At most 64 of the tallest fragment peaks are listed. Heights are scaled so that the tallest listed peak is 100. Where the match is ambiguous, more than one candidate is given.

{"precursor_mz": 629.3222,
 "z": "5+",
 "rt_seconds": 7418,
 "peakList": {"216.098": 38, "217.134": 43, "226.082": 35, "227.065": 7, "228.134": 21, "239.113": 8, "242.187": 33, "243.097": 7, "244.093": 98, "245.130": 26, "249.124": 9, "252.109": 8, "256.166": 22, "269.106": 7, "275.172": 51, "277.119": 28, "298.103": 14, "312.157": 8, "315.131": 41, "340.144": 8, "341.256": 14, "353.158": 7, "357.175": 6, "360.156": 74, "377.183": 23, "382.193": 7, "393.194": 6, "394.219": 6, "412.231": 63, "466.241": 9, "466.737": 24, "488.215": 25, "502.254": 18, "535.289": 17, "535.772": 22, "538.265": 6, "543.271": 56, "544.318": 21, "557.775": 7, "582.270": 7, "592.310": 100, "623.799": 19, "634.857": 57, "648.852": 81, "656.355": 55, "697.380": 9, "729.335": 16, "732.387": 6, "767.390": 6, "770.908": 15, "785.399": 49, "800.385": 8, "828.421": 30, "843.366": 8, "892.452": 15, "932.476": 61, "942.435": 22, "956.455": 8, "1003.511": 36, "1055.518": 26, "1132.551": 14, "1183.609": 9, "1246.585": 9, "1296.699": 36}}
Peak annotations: y3 (275.172) | y4 (412.231) | y5 (543.271) | y6 (656.355) | y7 (785.399) | y8 (932.476) | y8^2 (466.737) | y9 (1003.511) | y9^2 (502.254) | y10 (1132.551) | y11 (1246.585) | y11^2 (623.799) | b2 (242.187) | b3 (341.256) | b6 (732.387) | b9^2 (535.289) | b10 (1183.609) | b10^2 (592.310) | b11 (1296.699) | b11^2 (648.852) | b12^2 (697.380) | b13^2 (770.908) | b14^2 (828.421) | b15^2 (892.452) | y4-H2O (394.219) | y7-H2O (767.390) | y10-H2O^2 (557.775) | int DQ-CO (216.098) | int PF-CO (217.134) | int NL (228.134) | int TH (239.113) | int DQ (244.093) | int PF (245.130) | int EF-CO (249.124) | int HN (252.109) | int MH (269.106) | int EF (277.119) | int NEA (315.131) | int MHA (340.144) | int THN (353.158) | int DQI (357.175) | int PFD (360.156) | int LMH (382.193) | int THNL (466.241) | int PFDQ (488.215)
Proposed peptide: IKVDEFVTHNLPFDQINEAFELMHAGK
How sure: 99%
Mass error: +4.9 ppm
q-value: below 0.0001
Source protein: S-(hydroxymethyl)glutathione dehydrogenase (ADH5, A0ABI7ZZ88)
Protein positions: 340-366
Stretches of unproven order: I1-K2, D4-F6, V7-H9, A25-K27

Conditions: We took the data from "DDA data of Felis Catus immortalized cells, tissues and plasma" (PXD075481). Sample species: Felis catus. The sample: material: brain tissue; health: healthy. Digested with trypsin. Run on Q Exactive HF, fragmented with HCD.